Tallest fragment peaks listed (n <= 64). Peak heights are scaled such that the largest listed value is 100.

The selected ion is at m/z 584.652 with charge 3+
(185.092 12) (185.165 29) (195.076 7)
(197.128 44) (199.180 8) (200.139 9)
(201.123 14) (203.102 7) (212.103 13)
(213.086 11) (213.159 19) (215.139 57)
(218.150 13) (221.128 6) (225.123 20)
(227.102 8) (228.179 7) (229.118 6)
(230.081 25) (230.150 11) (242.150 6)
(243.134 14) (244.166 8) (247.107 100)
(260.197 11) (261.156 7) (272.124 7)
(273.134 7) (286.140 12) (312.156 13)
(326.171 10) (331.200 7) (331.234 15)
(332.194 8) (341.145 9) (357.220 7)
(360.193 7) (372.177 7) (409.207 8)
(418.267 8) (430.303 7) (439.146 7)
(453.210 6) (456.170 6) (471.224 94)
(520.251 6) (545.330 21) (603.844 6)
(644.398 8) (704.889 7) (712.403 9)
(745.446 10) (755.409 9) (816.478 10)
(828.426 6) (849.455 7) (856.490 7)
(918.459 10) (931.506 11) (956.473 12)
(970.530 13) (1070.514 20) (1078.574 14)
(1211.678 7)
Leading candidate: EITTTKFDATVDVAIK, 99%
PTMs: none | Molecular formula: C78H130N18O27 | Calculated monoisotopic mass: 1750.9353 Da | Bonds covered: 12 of 15 | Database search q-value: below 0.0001 | Source protein: Large ribosomal subunit protein uL1 (rplA, Q8KG18) | Protein positions: 32-47 | Organism: Chlorobaculum tepidum | Order not shown by the fragments: E1-I2, I15-K16
Labelled peaks:
- a(2), 215.139
- b(2)-H2O, 225.123
- b(2), 243.134
- y(2), 260.197
- DVA internal, 286.140
- b(3)-H2O, 326.171
- TTK internal, 331.200
- y(3), 331.234
- y(4), 430.303
- y(5), 545.330
- y(11)^2, 603.844
- y(6), 644.398
- y(13)^2, 704.889
- y(7), 745.446
- y(14)^2, 755.409
- y(8), 816.478
- b(8)-H2O, 918.459
- y(9), 931.506
- y(10), 1078.574

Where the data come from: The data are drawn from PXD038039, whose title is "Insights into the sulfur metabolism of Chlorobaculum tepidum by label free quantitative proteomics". The sample was obtained from Chlorobaculum tepidum TLS. Sample conditions: material: whole cell lysate; time: 20 hours post incubation. Protease: trypsin. Precursors were fragmented using HCD.